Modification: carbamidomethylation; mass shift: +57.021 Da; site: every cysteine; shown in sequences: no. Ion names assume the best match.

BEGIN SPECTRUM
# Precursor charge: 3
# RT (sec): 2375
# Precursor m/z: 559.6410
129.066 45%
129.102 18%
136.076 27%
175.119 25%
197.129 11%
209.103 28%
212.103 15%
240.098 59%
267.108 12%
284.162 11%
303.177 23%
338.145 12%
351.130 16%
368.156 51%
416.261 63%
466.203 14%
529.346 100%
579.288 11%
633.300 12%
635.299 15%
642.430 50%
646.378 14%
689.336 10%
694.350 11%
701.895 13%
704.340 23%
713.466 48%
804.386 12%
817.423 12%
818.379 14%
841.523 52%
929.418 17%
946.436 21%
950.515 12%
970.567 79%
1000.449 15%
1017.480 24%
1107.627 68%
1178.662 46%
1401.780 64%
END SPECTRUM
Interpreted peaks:
  529.35 y4+
  970.57 y8+
  1107.63 y9+
  416.26 y3+
  240.10 b2-H2O+
  841.52 y7+
  368.16 b3-H2O+
  642.43 y5+
  713.47 y6+
  1178.66 y10+
  209.10 int(AH)
  175.12 y1+
  1017.48 b9-H2O+
  303.18 y2+
  946.44 b8-H2O+
  466.20 int(AHEQ)
  646.38 y11++
  818.38 b7-H2O+
  701.90 y12-NH3++
  267.11 int(HE)
  338.15 int(AHE)
  689.34 b6-H2O+
Leading candidate: EQQLAHEQALLLQR (high)
Formula: C72H121N23O23
Share of listed intensity explained: 70%
Backbone bonds with an ion: 11 of 13
Organism: Sordaria macrospora
Neutral mass: 1675.901 Da
Order not fixed by the main ion series: E1-Q3

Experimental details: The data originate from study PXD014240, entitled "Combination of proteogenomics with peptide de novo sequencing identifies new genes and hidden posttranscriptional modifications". The sample comes from Sordaria macrospora. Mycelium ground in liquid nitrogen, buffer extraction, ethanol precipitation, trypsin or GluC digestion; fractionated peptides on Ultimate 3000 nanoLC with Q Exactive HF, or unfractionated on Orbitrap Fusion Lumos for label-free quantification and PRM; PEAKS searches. The sample: strain: R19027 (wild type); genotype: wild type; genome: PRJNA391581; material: mycelium; time: 7 days; medium: BMM liquid medium; method: trypsin digestion, pH 8. Cleaved with trypsin.